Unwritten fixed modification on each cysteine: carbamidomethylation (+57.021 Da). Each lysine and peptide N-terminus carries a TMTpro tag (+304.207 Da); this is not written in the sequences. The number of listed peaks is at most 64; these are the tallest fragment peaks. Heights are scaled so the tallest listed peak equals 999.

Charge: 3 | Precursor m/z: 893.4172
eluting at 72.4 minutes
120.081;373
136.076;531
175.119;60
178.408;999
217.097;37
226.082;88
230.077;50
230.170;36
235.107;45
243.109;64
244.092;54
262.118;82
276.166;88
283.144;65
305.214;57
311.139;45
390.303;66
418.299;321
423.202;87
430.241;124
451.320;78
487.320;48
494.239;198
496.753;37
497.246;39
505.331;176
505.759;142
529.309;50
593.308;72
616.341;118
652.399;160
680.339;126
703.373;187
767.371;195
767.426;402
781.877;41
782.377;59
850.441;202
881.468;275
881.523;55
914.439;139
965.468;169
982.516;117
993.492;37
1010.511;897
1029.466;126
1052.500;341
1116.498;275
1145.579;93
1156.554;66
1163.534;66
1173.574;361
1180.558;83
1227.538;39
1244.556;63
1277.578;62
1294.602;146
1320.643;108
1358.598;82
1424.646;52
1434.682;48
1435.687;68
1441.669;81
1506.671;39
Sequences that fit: {"ISFDNEYFNQSDFSSVAM(ox)TR": 0.99}
Modifications: oxidation on M18
Chemical formula: C111[13C]7H173N27[15N]2O40S
Mass error: +0.3 ppm
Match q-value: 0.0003
Source protein: Kinesin-like protein KIF1B (KIF1B, O60333)
Location: 1034-1053
Assignments: 175.119 y1; 276.166 y2; 423.202 y3; 494.239 y4; 593.308 y5; 680.339 y6; 767.371 y7; 914.439 y8; 1029.466 y9; 1116.498 y10; 1244.556 y11; 1358.598 y12; 418.299 b1; 505.331 b2; 652.399 b3; 767.426 b4; 881.468 b5; 1010.511 b6; 1173.574 b7; 1320.643 b8; 1434.682 b9; 430.241 y4-CH4SO; 529.309 y5-CH4SO; 616.341 y6-CH4SO; 703.373 y7-CH4SO; 850.441 y8-CH4SO; 965.468 y9-CH4SO; 1052.500 y10-CH4SO; 1180.558 y11-CH4SO; 1227.538 y11-NH3; 1294.602 y12-CH4SO; 1441.669 y13-CH4SO; 487.320 b2-H2O; 993.492 b6-NH3; 1156.554 b7-NH3; 390.303 a1; 982.516 a6; 1145.579 a7; 217.097 int SF-H2O; 226.082 int NE-H2O; 230.077 int DN; 235.107 int SF; 243.109 int NQ; 244.092 int NE; 262.118 int FN; 283.144 int YF-CO; 311.139 int YF; 120.081 F immonium; 136.076 Y immonium; 305.214 intact tag; 1435.687 b9 iso1

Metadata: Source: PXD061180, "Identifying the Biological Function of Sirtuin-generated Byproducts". The sample was taken from Homo sapiens. The protease here was trypsin. The mass spectrometer used was Orbitrap Fusion Lumos, with HCD as the fragmentation method.